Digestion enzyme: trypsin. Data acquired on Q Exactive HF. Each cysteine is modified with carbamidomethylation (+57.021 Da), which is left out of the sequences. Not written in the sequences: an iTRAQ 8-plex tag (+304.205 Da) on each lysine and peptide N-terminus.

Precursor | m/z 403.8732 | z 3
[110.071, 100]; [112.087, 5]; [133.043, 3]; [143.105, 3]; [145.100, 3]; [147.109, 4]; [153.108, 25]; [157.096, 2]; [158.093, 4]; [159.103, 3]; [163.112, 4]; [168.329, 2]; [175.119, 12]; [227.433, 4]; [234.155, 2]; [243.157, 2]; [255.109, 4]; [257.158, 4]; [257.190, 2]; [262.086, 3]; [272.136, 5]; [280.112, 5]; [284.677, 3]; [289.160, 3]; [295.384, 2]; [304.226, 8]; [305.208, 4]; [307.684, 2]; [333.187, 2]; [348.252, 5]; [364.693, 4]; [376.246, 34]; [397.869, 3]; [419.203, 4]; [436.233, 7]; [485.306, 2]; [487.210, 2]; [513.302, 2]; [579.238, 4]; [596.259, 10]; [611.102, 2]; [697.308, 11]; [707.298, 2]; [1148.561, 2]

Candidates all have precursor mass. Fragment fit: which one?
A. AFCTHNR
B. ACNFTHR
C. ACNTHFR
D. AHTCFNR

D, which is AHTCFNR.

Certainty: 0.99
Fragment annotation: Imm-H at 110.071, b1 at 376.246, y1 at 175.119, y5 at 697.308, y4 at 596.259, y3 at 436.233, Imm-R-NH3 at 112.087, a1 at 348.252, y2-NH3 at 272.136, b2^2+ at 257.158, y1-NH3 at 158.093, y3-NH3 at 419.203, y4-NH3 at 579.238, Imm-C(cam) at 133.043, internal TC at 262.086, y2 at 289.160, precursor-H2O^3+ at 397.869, b3^2+ at 307.684, b2 at 513.302, a2 at 485.306